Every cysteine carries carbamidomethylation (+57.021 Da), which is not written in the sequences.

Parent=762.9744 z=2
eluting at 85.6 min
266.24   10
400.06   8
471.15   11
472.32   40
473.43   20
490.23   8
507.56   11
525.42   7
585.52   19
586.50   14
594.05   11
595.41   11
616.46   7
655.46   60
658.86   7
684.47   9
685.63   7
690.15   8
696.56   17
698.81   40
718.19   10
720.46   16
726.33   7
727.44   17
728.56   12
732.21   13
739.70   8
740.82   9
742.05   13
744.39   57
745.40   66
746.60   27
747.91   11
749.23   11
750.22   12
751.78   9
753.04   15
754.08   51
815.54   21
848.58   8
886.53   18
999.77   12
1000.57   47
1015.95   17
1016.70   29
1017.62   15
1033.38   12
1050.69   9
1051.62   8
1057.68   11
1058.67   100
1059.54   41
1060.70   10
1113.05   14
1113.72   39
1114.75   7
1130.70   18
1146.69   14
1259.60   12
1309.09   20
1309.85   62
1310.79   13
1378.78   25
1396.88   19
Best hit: not identified
Precursor neutral mass: 1523.934 Da

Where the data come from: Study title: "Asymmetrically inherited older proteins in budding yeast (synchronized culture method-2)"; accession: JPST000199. Source organism: Saccharomyces cerevisiae. The sample: run type: fraction series; material: daughter cells; time: one synchronized cell cycle from virgin G1 cells; fraction: 22. Proteins were proteolysed with trypsin. Measured on LTQ Orbitrap. The fragment scans are low resolution (about ±0.5 m/z).